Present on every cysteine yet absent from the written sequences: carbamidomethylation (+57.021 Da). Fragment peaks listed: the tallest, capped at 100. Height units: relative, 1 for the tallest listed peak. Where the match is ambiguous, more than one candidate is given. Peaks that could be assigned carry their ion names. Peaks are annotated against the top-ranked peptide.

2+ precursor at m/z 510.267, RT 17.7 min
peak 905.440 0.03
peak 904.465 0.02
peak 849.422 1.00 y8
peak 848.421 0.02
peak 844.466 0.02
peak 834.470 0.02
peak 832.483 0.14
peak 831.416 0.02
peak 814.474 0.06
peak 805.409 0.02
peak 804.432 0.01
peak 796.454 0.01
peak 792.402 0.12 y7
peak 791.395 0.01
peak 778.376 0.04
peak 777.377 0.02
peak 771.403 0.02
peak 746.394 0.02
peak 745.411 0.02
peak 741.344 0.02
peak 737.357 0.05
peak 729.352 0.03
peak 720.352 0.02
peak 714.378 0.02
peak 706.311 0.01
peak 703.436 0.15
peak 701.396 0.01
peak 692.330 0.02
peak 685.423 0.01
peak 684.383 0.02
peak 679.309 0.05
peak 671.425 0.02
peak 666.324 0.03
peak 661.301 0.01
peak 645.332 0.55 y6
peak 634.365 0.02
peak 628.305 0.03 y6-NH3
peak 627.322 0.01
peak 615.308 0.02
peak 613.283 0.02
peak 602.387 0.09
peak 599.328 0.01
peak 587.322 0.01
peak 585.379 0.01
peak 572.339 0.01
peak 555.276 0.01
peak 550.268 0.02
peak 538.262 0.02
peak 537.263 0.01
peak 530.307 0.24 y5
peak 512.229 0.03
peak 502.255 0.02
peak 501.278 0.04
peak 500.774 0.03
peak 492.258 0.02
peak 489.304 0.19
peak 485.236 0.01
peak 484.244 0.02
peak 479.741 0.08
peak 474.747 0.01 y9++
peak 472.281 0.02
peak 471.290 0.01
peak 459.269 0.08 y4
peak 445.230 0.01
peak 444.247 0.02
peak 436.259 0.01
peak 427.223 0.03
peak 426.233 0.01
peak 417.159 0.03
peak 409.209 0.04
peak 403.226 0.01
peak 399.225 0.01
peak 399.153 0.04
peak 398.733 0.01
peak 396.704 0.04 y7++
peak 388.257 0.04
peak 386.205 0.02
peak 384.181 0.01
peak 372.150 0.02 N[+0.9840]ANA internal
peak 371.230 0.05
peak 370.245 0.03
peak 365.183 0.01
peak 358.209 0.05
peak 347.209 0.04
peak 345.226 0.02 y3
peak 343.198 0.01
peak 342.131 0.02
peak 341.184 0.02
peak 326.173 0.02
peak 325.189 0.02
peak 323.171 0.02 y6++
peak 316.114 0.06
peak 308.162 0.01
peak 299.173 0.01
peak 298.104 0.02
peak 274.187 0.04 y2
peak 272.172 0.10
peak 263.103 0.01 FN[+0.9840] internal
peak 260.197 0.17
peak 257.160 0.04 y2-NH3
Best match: AVGFN[+0.9840]ANAVR (confident)
Modified residues: deamidation on N5
Chemical formula: C44H70N14O14
Theoretical neutral mass: 1018.5196 Da
Explained intensity: 45%
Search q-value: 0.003
Species: Myxococcus xanthus

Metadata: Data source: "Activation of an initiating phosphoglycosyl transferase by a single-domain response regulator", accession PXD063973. Organism: Myxococcus xanthus DK 1622. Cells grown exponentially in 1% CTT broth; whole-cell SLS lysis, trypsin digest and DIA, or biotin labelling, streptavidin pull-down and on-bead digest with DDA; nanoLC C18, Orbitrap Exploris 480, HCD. Sample conditions: strain: DK1622 background; material: cells. The proteins were cleaved with trypsin. Setup: Orbitrap Exploris 480, HCD.